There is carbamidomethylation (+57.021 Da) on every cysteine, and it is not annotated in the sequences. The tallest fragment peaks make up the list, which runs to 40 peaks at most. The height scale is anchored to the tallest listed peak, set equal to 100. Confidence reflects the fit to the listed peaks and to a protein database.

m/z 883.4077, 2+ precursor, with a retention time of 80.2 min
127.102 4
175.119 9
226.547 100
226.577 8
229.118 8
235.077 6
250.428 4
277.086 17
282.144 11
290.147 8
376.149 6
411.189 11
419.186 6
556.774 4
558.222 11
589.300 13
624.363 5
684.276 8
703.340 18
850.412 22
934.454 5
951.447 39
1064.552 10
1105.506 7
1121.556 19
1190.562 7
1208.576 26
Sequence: [-17.0265]-QAVEM[+15.9949]SGLTFNGIEDR (firm, 99%)
Elemental formula: C74H116N20O28S; Calculated monoisotopic mass: 1764.7989 Da; Error: +1.1 ppm; Bonds covered: 12 of 15; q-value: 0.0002; Residues the ladder does not order: Q1-V3, G12-I13
Peak annotations:
y1	175.119
int. VE	229.118
int. M[+15.9949]S	235.077
int. EM[+15.9949]	277.086
b3	282.144
y2	290.147
b4	411.189
y3	419.186
b5	558.222
y5	589.300
b7-H2O	684.276
y6	703.340
y7	850.412
y8	951.447
y9	1064.552
y10	1121.556
y11-H2O	1190.562
y11	1208.576

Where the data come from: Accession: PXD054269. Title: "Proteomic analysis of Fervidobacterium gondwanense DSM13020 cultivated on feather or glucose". The specimen is from Fervidobacterium gondwanense DSM 13020. The study asks which enzymes thermophilic Fervidobacterium strains use to degrade feather keratin, comparing cells grown on chicken feather or glucose as sole carbon source. This dataset covers the non-keratinolytic strain F. gondwanense DSM 13020, used as a negative control, with both cellular proteome and exoproteome analysed by label-free shotgun proteomics. Experimental condition: strain: DSM 13020; genome: CP126501. Digestion was done with trypsin. Instrument of acquisition: Orbitrap Exploris 480.